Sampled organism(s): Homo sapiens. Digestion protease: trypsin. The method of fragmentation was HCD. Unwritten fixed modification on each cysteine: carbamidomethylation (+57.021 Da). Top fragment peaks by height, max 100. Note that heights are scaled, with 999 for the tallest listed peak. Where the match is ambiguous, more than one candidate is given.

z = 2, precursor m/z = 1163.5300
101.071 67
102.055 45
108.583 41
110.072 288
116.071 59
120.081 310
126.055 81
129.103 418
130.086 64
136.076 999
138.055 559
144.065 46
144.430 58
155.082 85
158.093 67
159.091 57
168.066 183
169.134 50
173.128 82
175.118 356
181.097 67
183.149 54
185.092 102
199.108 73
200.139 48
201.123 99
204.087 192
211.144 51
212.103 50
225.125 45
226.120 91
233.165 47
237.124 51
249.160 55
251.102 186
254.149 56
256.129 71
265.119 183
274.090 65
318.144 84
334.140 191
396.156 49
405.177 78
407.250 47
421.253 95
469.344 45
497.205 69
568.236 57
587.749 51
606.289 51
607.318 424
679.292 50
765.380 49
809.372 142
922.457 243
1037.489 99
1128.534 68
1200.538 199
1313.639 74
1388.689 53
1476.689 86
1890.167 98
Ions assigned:
imm. E 102.055
imm. F 120.081
imm. Y 136.076
y1-NH3+ 158.093
internal LS-CO 173.128
y1+ 175.118
internal LS 201.123
internal YT-CO 237.124
b2+ 251.102
internal YT 265.119
internal GEF 334.140
b3-H2O+ 396.156
y3+ 421.253
b4-H2O+ 497.205
b5-H2O+ 568.236
y5+ 607.318
y7+ 809.372
y8+ 922.457
y9+ 1037.489
y10+ 1200.538
y11+ 1313.639
y12+ 1476.689
ID: YSYTATYYIYDLSN[Deamidated]GEFVR
Match confidence: 99%
Chemical formula: C109H148N22O35 | Taxon: Homo sapiens | Order not fixed by the main ion series: Y1-S2, Y3-Y7, S13-N14, G15-E16, F17-V18